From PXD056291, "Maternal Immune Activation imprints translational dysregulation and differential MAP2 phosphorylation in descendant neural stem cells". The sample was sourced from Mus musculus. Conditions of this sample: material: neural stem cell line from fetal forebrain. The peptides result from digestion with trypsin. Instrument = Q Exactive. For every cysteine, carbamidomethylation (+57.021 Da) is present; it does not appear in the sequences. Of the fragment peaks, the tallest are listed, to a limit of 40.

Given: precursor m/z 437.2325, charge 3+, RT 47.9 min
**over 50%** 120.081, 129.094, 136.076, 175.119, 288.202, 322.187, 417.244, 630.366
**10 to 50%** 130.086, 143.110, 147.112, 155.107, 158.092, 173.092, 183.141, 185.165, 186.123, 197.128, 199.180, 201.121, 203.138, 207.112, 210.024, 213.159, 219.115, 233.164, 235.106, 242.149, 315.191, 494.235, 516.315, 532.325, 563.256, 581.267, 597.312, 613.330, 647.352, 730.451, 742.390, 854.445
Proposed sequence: GADHISVNVELR - secure
PTMs: none | Molecular formula: C55H92N18O19 | Theoretical neutral mass: 1308.6786 Da | Precursor mass error: -2.2 ppm | Explained intensity: 27% | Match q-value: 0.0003 | Protein match: Plexin-B1 (Plxnb1, Q8CJH3) | Residues: 602-613 | Observed mass: 1308.676 Da
Ion assignments: 158.092: y1-NH3; 175.119: y1; 288.202: y2; 417.244: y3; 494.235: b5; 516.315: y4; 563.256: b6-H2O; 581.267: b6; 613.330: y5-NH3